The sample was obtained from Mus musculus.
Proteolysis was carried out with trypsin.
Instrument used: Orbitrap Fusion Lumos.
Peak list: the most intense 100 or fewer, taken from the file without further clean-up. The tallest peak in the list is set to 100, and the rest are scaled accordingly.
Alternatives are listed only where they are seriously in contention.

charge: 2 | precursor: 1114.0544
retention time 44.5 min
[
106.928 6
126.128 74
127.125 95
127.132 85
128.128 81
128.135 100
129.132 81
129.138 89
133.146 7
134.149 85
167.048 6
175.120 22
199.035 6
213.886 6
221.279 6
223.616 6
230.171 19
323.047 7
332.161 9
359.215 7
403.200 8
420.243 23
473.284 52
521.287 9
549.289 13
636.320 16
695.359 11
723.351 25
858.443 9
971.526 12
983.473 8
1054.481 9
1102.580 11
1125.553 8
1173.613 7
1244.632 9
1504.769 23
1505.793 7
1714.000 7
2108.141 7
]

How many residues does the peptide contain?
Residues: 18.

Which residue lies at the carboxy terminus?
Arginine [R].

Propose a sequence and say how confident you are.
(tmtpro)-DESSPYAAMLAAQDVAQR
Confidence in the match: confident, 99%

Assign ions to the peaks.
175.12	y1+
473.28	y4+
858.44	y8+
971.53	y9+
1102.58	y10+
1173.61	y11+
1244.63	y12+
1504.77	y14+
420.24	b1+
549.29	b2+
636.32	b3+
723.35	b4+
983.47	b6+
1054.48	b7+
1125.55	b8+
695.36	y13-H2O++
521.29	a2+
332.16	internal PYA
403.20	internal PYAA
126.13	reporter ion
127.13	reporter ion
127.13	reporter ion
128.13	reporter ion
128.14	reporter ion
129.13	reporter ion
129.14	reporter ion
133.15	reporter ion
134.15	reporter ion

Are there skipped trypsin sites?
No site was missed.

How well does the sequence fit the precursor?
Theory gives m/z 1114.0528; the error is then +1.4 ppm.